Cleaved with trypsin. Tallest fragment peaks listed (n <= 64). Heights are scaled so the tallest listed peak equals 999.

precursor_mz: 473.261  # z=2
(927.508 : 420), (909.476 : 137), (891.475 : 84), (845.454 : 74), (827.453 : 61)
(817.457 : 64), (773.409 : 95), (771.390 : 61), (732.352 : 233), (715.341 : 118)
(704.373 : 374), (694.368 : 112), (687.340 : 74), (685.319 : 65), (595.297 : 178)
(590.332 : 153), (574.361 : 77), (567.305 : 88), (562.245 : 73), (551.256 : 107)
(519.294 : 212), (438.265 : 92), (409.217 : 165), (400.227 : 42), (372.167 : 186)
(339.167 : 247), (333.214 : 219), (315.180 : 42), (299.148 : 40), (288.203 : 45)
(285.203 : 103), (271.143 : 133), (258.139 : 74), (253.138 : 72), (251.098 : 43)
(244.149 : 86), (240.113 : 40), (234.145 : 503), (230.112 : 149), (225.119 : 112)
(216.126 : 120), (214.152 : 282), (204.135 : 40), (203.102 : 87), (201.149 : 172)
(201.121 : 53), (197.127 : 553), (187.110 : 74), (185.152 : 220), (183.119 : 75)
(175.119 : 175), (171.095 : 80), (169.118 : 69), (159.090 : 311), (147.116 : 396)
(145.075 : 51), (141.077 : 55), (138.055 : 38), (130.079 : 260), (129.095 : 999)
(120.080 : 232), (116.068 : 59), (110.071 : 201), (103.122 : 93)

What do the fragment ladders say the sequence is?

Precursor neutral mass is 944.507 Da (m/z 473.261, charge state 2+).

y series, read from the C-terminus, beginning at water plus a proton (19.018):
y1 147.116: +128.098 = K
y2 234.145: +87.029 = S
y3 333.214: +99.069 = V
y4 519.294: +186.080 = W
y5 590.332: +71.038 = A
y6 704.373: +114.041 = N
y7 817.457: +113.084 = L/I
Remaining mass between the last y ion and MH+: 128.06 = Q

For the matched peptide, QINAWVSK, the calculated mass is 944.508 Da. The ladders do not distinguish L from I.

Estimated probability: 99%
Peak assignments: 234.145 y2, 147.116 y1, 704.373 y6, 159.090 W immonium, 339.167 b3-NH3, 333.214 y3, 519.294 y4, 372.167 int NAW, 595.297 b5-H2O, 409.217 b4-H2O, 590.332 y5, 694.368 b6-H2O, 687.340 y6-NH3, 817.457 y7, 400.227 y7-H2O²⁺